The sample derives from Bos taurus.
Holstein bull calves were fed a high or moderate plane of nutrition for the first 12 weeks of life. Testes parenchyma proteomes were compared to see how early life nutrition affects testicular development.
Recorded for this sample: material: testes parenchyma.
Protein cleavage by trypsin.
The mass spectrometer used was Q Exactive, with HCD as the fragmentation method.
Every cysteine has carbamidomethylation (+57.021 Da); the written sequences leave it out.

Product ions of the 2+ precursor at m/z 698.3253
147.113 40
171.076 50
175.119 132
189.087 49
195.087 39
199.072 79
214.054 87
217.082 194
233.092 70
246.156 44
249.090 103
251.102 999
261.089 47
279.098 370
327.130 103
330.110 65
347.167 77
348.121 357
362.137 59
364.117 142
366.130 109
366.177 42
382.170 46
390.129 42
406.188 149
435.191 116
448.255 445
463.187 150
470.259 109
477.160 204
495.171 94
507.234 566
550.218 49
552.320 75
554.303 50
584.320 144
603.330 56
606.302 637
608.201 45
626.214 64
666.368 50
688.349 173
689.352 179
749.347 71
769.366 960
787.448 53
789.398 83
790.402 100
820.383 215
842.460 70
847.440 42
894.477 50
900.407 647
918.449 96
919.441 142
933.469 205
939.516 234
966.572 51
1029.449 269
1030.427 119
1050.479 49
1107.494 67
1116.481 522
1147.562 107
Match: TM[+15.9949]DVIAEGDPGFK
Confidence in the match: 0.90
Chemical formula: C60H94N14O22S
Calculated monoisotopic mass: 1394.6388 Da
Precursor error: -2.0 ppm
Backbone bonds with an ion: 7 of 12
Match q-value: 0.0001
Precursor neutral mass: 1394.636 Da
Residues the ladder does not order: T1-M2, E7-D9, P10-F12
Fragment assignments: y1 (147.113), b2 (249.090), b3 (364.117), a4 (435.191), y4 (448.255), b4 (463.187), y7 (749.347), y8 (820.383), y9 (933.469), y11 (1147.562)
Probable second peptide in the scan: DYSEMYVTCAR/2 at m/z 697.79, with y1 (175.119), y2 (246.156), b2 (279.098), b3 (366.130), y3 (406.188), b4 (495.171), y4 (507.234), y5 (606.302), b5 (626.214), y6 (769.366), y7 (900.407), y8 (1029.449), y9 (1116.481)